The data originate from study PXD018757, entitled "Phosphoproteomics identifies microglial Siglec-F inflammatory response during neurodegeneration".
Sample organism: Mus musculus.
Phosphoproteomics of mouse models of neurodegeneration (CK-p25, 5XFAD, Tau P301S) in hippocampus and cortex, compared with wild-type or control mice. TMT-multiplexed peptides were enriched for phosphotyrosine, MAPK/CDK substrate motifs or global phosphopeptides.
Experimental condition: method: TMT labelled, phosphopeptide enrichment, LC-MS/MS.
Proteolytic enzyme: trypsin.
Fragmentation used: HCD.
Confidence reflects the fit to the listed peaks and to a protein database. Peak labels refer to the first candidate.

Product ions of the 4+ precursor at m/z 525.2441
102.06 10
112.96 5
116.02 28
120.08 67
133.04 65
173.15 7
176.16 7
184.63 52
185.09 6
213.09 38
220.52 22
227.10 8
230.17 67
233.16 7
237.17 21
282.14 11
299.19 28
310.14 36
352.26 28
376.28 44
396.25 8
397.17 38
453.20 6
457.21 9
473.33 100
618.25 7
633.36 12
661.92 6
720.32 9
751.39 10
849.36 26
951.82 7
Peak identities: y1 +K[TMT6plex] at 376.28; y2 +P at 473.33; y2^2+ at 237.17; y3 +C[Carbamidomethyl] at 633.36; b1 +[TMT6plex]-S[Phospho] at 397.17; b4 +PPE at 720.32; b5 +E at 849.36; b2-H3PO4 at 396.25; b5-H3PO4 at 751.39; int(PD-CO) at 185.09; int(PD) at 213.09; int(PE) at 227.10; int(PPD) at 310.14; int(PPEE) at 453.20; int(PPDF) at 457.21; imm E at 102.06; imm F at 120.08; imm C(cam) at 133.04; tag ion at 230.17
Best match: [TMT6plex]-S[Phospho]PPEEPPDFC[Carbamidomethyl]C[Carbamidomethyl]PK[TMT6plex]
Estimated confidence: confident, 99%
Alternative assignments: -
Modifications: a TMT 6/10/11-plex tag on the N-terminus, phosphorylation on S1, carbamidomethylation on C10, carbamidomethylation on C11 and a TMT 6/10/11-plex tag on K13; Chemical formula: C83[13C]8H139N18[15N]2O30PS2; Calculated mass: 2096.9354 Da; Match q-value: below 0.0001; Protein match: NF-kappa-B essential modulator (Ikbkg, O88522); Position in protein: 380-392; Organism: Mus musculus; Observed mass: 2096.947 Da; Stretches of unproven order: P2-E4, P6-C10